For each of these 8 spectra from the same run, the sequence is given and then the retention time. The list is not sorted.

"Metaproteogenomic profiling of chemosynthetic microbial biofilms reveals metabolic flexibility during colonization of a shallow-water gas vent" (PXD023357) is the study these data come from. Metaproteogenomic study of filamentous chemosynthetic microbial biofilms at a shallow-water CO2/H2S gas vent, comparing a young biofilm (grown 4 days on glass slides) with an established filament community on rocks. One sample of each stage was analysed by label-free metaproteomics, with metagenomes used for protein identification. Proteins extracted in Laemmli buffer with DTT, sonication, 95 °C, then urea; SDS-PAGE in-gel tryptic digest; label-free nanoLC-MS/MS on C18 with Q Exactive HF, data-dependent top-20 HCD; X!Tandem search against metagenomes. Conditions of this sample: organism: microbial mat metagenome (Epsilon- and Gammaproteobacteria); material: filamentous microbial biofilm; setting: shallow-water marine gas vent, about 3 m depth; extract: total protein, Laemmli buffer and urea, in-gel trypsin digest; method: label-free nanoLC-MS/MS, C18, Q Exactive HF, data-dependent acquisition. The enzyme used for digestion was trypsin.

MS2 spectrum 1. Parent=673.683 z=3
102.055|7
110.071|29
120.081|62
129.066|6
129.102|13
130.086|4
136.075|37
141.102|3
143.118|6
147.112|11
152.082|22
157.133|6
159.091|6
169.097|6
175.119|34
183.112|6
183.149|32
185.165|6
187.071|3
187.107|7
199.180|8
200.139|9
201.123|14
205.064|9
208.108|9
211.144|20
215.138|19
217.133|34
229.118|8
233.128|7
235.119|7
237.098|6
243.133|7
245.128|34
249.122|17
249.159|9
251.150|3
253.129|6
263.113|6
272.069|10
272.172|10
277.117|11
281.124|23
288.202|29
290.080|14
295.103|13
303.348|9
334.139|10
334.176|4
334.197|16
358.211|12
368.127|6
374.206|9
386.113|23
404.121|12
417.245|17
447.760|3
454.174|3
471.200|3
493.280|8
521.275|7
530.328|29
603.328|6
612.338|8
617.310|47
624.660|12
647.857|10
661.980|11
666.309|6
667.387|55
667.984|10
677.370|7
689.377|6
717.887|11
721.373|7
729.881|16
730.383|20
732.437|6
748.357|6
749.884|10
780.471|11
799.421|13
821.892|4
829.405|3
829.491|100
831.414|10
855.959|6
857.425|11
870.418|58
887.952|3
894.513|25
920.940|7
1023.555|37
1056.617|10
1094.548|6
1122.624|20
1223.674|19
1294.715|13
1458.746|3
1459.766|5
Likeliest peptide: FPLYGM(+15.99)ATIDNIHLELR (prob. 99%)
Ion assignments:
mz,ion
102.055,imm. E
110.071,imm. H
120.081,imm. F
136.075,imm. Y
175.119,y1
217.133,a2
245.128,b2
288.202,y2
334.176,internal-LYG
334.197,y5++
358.211,b3
368.127,internal-YGM(+15.99)
374.206,internal-PLY
417.245,y3
447.760,y7++
493.280,a4
521.275,b4
530.328,y4
603.328,y10-H2O++
612.338,y10++
624.660,y16+++
647.857,y11++
667.387,y5
689.377,y12-CH4SO++
717.887,y13-CH4SO++
721.373,y12++
749.884,y13++
780.471,y6
799.421,y14-CH4SO++
831.414,y14++
855.959,y15-CH4SO++
887.952,y15++
894.513,y7
1122.624,y9
1223.674,y10
1294.715,y11
Elution time: 134.9 minutes

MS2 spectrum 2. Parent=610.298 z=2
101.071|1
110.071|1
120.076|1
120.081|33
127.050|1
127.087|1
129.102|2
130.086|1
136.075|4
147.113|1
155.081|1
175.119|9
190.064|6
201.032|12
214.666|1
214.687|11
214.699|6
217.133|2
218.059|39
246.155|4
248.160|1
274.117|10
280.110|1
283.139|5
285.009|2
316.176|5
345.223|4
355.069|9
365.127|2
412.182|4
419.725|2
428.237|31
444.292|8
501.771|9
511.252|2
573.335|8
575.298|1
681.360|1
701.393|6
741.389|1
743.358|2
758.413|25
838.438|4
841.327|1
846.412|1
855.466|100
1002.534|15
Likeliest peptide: GC(+57.02)FPGQEVVAR (prob. 99%)
Ion assignments:
mz,ion
101.071,imm. Q
120.081,imm. F
127.087,internal-PG-CO
155.081,internal-PG
175.119,y1
190.064,a2
218.059,b2
246.155,y2
283.139,internal-PGQ
345.223,y3
365.127,b3
412.182,internal-PGQE
419.725,y8-NH3++
428.237,y8++
444.292,y4
501.771,y9++
511.252,internal-PGQEV
573.335,y5
701.393,y6
741.389,y7-NH3
758.413,y7
838.438,y8-NH3
855.466,y8
1002.534,y9
Elution time: 72.2 minutes

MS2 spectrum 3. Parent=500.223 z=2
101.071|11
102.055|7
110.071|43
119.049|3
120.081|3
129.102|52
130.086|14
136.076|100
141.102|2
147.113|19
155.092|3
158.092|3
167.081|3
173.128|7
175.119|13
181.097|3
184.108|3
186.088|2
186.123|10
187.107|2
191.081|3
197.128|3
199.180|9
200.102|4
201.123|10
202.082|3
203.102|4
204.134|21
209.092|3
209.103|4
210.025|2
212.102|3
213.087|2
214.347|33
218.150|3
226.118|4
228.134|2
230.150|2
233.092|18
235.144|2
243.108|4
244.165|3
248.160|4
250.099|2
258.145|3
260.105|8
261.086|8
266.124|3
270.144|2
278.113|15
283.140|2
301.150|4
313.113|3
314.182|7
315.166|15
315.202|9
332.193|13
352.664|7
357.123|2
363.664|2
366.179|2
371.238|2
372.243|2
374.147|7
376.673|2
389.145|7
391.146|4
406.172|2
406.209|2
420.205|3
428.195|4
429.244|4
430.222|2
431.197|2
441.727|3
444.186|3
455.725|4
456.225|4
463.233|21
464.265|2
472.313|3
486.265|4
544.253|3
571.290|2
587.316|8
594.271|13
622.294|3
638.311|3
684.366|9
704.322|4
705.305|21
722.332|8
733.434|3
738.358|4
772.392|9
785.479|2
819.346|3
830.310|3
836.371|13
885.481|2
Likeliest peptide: YNQMMQGK (prob. 99%)
Ion assignments:
mz,ion
101.071,imm. Q
129.102,y1-H2O
130.086,y1-NH3
136.076,imm. Y
147.113,y1
158.092,internal-QG-CO
186.088,internal-QG
186.123,y2-H2O
187.107,y2-NH3
204.134,y2
243.108,internal-NQ
260.105,b2-H2O
261.086,b2-NH3
278.113,b2
314.182,y3-H2O
315.166,y3-NH3
332.193,y3
374.147,internal-NQM
389.145,b3-NH3
391.146,internal-QMM
406.172,b3
463.233,y4
594.271,y5
705.305,y6-NH3
722.332,y6
819.346,y7-NH3
836.371,y7
Elution time: 38.4 minutes

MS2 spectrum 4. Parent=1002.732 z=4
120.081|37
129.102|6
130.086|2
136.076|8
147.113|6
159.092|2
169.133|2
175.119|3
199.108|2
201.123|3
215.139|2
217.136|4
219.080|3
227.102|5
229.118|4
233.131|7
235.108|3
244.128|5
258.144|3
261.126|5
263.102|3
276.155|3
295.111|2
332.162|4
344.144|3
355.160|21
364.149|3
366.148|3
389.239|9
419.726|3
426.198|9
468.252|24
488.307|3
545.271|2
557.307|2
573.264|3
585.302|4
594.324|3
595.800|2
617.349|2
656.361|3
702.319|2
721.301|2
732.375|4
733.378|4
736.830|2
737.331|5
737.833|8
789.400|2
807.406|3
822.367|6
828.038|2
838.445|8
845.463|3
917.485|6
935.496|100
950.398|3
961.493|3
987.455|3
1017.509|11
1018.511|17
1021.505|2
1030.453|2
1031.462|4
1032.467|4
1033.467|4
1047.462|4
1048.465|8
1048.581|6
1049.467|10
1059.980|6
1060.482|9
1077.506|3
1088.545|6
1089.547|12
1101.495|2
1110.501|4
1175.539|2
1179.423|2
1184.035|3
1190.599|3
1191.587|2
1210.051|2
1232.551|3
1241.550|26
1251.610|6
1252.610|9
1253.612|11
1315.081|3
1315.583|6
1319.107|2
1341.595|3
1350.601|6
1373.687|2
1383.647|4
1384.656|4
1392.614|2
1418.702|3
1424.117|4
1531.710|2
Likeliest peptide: VEEGKIEYELLDGTM(+15.99)HEETFDFAM(+15.99)LIPPFSGVGFK (prob. 99%)
Ion assignments:
mz,ion
120.081,imm. F
129.102,y1-H2O
130.086,y1-NH3
136.076,imm. Y
147.113,y1
201.123,a2
219.080,internal-AM(+15.99)
229.118,b2
233.131,internal-M(+15.99)L-CO
235.108,internal-FS
244.128,internal-SGV
261.126,internal-M(+15.99)L
263.102,internal-FD
332.162,internal-AM(+15.99)L
364.149,internal-TFD
366.148,internal-FAM(+15.99)
419.726,y8++
468.252,y9++
545.271,internal-PFSGVG
585.302,internal-PPFSGV
594.324,y6
595.800,b10++
656.361,b6
828.038,b21+++
838.445,y8
917.485,y9-H2O
935.496,y9
1048.581,y10
1059.980,b18++
1060.482,b9-NH3
1077.506,b9
1101.495,b19-H2O++
1110.501,b19++
1184.035,b20++
1190.599,b10
1232.551,b21-H2O++
1241.550,b21++
1315.081,b22++
1315.583,b22++ isotope
1341.595,b23-H2O++
1350.601,b23++
1418.702,b12
1424.117,b24++
Elution time: 156.8 minutes

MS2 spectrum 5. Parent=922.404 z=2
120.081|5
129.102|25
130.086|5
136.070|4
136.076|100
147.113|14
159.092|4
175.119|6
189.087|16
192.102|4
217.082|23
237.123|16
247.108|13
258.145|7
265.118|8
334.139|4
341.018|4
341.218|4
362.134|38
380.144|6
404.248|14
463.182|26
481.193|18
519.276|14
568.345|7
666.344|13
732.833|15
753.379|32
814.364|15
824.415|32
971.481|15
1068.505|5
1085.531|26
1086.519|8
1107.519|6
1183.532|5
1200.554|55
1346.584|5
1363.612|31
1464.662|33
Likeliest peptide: DTYTYDNFASFDKEK (prob. 99%)
Ion assignments:
mz,ion
120.081,imm. F
129.102,y1-H2O
130.086,y1-NH3
136.076,imm. Y
147.113,y1
189.087,a2
217.082,b2
237.123,internal-TY-CO
247.108,internal-TY-H2O
258.145,y2-H2O
265.118,internal-TY
362.134,b3-H2O
380.144,b3
404.248,y3
463.182,b4-H2O
481.193,b4
519.276,y4
666.344,y5
732.833,y12++
753.379,y6
814.364,y13++
824.415,y7
971.481,y8
1068.505,y9-NH3
1085.531,y9
1183.532,y10-NH3
1200.554,y10
1346.584,y11-NH3
1363.612,y11
1464.662,y12
Elution time: 100.1 minutes

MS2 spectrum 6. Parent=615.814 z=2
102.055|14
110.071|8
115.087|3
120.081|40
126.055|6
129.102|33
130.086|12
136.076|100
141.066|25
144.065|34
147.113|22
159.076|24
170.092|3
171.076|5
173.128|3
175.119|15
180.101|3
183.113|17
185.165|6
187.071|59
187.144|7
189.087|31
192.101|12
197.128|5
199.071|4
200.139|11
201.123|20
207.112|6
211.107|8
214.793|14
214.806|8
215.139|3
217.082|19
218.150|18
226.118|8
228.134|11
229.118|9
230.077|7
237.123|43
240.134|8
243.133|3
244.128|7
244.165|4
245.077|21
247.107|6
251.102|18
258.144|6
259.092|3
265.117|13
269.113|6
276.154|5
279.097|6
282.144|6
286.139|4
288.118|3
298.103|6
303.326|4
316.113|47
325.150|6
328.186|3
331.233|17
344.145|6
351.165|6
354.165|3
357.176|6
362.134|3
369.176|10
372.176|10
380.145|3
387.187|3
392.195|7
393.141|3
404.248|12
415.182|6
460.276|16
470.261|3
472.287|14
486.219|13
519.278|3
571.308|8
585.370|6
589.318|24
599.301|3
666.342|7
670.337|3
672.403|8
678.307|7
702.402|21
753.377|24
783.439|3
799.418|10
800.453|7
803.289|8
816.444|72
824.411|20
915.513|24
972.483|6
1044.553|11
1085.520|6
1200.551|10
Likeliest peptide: ADEVNLEELAK (prob. 99%)
Ion assignments:
mz,ion
102.055,imm. E
129.102,y1-H2O
130.086,y1-NH3
147.113,y1
159.076,a2
187.071,b2
200.139,y2-H2O
201.123,y2-NH3
218.150,y2
288.118,a3
298.103,b3-H2O
316.113,b3
331.233,y3
344.145,internal-DEV
354.165,internal-LEE-H2O
357.176,internal-NLE
372.176,internal-LEE
387.187,a4
415.182,b4
460.276,y4
486.219,internal-NLEE
571.308,y5-H2O
589.318,y5
702.402,y6
799.418,y7-NH3
816.444,y7
915.513,y8
1044.553,y9
Elution time: 99.9 minutes

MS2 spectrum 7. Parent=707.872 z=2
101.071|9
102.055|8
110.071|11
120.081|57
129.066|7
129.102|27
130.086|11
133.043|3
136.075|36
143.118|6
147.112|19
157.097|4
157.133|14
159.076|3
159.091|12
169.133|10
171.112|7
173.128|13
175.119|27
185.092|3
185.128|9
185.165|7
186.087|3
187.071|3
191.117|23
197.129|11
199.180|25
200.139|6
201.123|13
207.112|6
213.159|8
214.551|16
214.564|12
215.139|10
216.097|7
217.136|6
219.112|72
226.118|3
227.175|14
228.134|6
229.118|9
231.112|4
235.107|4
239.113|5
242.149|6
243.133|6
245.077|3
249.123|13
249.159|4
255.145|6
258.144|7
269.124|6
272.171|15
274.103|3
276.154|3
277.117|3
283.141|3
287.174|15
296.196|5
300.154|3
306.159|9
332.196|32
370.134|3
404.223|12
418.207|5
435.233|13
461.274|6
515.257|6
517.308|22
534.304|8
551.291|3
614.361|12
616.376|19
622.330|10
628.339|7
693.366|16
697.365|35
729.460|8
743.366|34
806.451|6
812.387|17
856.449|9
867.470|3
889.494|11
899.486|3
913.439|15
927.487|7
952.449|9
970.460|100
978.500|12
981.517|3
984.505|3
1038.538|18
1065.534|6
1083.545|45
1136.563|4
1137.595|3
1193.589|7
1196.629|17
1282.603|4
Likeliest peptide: FALLGTDYVYPR (prob. 99%)
Ion assignments:
mz,ion
120.081,imm. F
136.075,imm. Y
143.118,internal-LG-CO
157.133,internal-AL-CO
159.076,internal-GT
171.112,internal-LG
175.119,y1
185.128,internal-AL
191.117,a2
199.180,internal-LL-CO
219.112,b2
227.175,internal-LL
255.145,y2-NH3
272.171,y2
274.103,internal-GTD
332.196,b3
418.207,y3-NH3
435.233,y3
534.304,y4
697.365,y5
812.387,y6
913.439,y7
952.449,y8-H2O
970.460,y8
1065.534,y9-H2O
1083.545,y9
1196.629,y10
Elution time: 134.9 minutes

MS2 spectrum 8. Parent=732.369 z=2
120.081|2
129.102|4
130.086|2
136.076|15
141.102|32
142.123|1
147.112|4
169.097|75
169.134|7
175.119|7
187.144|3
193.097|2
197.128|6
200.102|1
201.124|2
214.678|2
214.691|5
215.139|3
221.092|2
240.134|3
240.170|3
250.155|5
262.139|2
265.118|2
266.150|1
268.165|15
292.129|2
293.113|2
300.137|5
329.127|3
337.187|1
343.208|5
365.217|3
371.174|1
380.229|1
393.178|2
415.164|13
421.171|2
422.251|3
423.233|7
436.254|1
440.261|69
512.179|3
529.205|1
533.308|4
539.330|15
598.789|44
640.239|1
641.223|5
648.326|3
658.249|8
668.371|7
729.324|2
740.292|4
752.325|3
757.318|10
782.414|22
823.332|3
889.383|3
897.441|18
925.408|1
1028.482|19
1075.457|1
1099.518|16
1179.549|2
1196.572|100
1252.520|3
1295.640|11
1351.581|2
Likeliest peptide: APVPAMDNEVPPAR (prob. 99%)
Ion assignments:
mz,ion
141.102,a2
169.097,b2
169.134,internal-PV-CO
175.119,y1
197.128,internal-PV
240.170,a3
250.155,b3-H2O
266.150,internal-PPA
268.165,b3
300.137,internal-PAM
343.208,y3
365.217,b4
415.164,internal-PAMD
422.251,y4-H2O
423.233,y4-NH3
436.254,b5
440.261,y4
529.205,internal-PAMDN
539.330,y5
598.789,y11++
648.326,y12++
658.249,internal-PAMDNE
668.371,y6
782.414,y7
897.441,y8
925.408,b9
1028.482,y9
1099.518,y10
1179.549,y11-NH3
1196.572,y11
1295.640,y12
Elution time: 75.4 minutes